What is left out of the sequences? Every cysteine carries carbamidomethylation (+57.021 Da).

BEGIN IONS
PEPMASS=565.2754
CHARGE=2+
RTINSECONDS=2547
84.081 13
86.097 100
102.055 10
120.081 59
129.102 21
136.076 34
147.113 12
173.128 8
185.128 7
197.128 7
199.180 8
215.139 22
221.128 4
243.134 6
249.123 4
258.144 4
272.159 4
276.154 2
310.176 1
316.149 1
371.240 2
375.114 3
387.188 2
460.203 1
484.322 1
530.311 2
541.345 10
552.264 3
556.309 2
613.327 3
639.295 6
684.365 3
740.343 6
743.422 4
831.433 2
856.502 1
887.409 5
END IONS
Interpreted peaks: {"K-NH3 immonium": 84.08, "L/I immonium": 86.10, "a1+": 102.06, "F immonium": 120.08, "y1-H2O+": 129.10, "y1+": 147.11, "a2+": 215.14, "internal FT-CO": 221.13, "b2+": 243.13, "internal FT": 249.12, "y2-H2O+": 258.14, "y2+": 276.15, "y3-H2O+": 387.19, "y4+": 552.26, "y5+": 639.30, "y6+": 740.34, "y7+": 887.41}
Candidate: ELFTSFEEK
Confidence: 0.99
Calculated monoisotopic mass: 1128.5339 Da | Share of listed intensity explained: 73% | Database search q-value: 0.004 | Measured neutral mass: 1128.536 Da | Order not shown by the fragments: E1-L2, F6-E7

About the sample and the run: The digesting enzyme was trypsin. Run on Q Exactive HF.